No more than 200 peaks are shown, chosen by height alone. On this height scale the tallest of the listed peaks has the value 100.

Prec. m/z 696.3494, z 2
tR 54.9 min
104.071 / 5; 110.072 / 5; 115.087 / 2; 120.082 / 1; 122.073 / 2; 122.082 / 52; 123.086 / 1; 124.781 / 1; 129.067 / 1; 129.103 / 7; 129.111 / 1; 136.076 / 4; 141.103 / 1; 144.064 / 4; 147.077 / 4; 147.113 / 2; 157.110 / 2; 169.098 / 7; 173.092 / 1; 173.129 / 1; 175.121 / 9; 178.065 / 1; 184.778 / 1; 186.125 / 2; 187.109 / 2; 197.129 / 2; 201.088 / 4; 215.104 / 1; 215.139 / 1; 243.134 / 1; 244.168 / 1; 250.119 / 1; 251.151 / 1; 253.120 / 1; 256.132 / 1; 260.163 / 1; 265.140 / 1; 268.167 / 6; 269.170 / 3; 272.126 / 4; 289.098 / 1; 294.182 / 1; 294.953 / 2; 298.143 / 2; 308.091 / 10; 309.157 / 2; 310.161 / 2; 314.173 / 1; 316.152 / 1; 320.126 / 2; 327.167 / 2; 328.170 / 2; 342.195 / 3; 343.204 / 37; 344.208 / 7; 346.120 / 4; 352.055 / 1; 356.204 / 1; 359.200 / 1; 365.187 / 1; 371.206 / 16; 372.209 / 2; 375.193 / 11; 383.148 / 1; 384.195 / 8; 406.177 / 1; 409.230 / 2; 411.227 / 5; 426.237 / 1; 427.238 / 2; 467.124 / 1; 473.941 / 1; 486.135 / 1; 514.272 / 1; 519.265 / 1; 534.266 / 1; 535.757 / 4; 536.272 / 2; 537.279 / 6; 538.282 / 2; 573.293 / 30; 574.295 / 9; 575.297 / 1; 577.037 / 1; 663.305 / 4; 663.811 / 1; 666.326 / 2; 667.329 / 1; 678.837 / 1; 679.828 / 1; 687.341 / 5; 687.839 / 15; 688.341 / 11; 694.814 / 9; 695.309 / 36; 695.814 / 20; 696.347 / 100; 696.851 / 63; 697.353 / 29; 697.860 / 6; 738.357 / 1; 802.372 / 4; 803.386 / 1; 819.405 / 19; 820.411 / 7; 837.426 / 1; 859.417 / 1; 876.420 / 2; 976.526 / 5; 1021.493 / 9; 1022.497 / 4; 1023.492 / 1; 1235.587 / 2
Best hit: RVDYVADGHGFR
Confidence: 0.99
Alternative assignments: n/a
Mods: none; Formula: C61H90N20O18; Calculated monoisotopic mass: 1390.6742 Da; Share of listed intensity explained: 52%; Protein match: Cuticle protein, putative (IscW_ISCW016307, B7P5Q2); Location: 50-61; Organism: Ixodes scapularis; Neutral mass: 1390.684 Da
Annotated peaks:
y1: 175.121
y5: 573.293
y9: 1021.493
y11: 1235.587
b3: 371.206
b4: 534.266
b7: 819.405
b8: 876.420
b10(2+): 535.757
y1-H2O: 157.110
b7-NH3: 802.372
p-H2O(2+): 687.341
p-NH3(2+): 687.839
p(2+): 696.347
int(VD-CO): 187.109
int(VD): 215.104
Imm-H: 110.072
Imm-F: 120.082
Imm-Y: 136.076
b3 iso1: 372.209
y5 iso1: 574.295
y5 iso2: 575.297
p-NH3(2+) iso1: 688.341
p(2+) iso1: 696.851
p(2+) iso2: 697.353
p(2+) iso3: 697.860
b7 iso1: 820.411
y9 iso1: 1022.497
y9 iso2: 1023.492

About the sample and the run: Species listed for the study: Ixodes scapularis and Oryctolagus cuniculus. Sample conditions: extract: urea protein extract, trypsin digest. Proteins were proteolysed with trypsin. The peptides were measured on Q Exactive HF.